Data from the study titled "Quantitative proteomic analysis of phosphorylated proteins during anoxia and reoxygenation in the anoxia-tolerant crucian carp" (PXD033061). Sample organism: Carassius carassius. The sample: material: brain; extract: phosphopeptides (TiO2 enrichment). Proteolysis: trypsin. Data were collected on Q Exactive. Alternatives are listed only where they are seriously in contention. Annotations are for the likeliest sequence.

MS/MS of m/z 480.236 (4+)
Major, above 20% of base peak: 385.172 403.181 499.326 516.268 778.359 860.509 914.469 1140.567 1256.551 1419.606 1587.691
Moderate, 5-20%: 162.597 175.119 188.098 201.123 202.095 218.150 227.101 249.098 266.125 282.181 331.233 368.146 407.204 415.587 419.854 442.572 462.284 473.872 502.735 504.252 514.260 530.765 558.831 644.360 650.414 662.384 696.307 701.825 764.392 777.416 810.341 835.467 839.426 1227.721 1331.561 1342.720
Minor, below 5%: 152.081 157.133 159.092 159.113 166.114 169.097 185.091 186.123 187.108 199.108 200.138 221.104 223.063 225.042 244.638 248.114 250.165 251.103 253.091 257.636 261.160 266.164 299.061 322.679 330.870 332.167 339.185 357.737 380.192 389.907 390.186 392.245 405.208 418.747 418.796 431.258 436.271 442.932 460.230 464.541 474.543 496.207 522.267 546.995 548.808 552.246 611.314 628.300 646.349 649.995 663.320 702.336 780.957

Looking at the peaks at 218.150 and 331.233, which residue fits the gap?
The residue matching the gap of 113.083 is leucine or isoleucine (L/I), residue mass 113.084.

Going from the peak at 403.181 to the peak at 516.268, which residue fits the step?
The two peaks differ by 113.087; this matches leucine or isoleucine (L/I), residue mass 113.084.

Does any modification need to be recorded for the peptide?
No modifications to list.

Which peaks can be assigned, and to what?
* 169.097 = internal PA
* 199.108 = internal PE-CO
* 200.138 = y2-H2O
* 201.123 = y2-NH3
* 202.095 = b3 2+
* 218.150 = y2
* 227.101 = internal PE
* 248.114 = b2-H2O
* 249.098 = b2-NH3
* 250.165 = y5 2+
* 253.091 = internal HD
* 261.160 = internal LF
* 266.125 = b2
* 282.181 = internal PAL
* 331.233 = y3
* 332.167 = b5 2+
* 385.172 = b3-H2O
* 403.181 = b3
* 473.872 = b11 3+
* 499.326 = y5
* 502.735 = b8 2+
* 516.268 = b4
* 522.267 = y9 2+
* 628.300 = y11 2+
* 662.384 = y6
* 701.825 = y12 2+
* 777.416 = y7
* 778.359 = b6
* 914.469 = y8
* 1140.567 = y10
* 1256.551 = b10
* 1419.606 = b11
* 1587.691 = b13

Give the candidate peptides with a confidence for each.
#1 HQHLFDPEHDYPALAK | 99%

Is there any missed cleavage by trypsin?
There are none.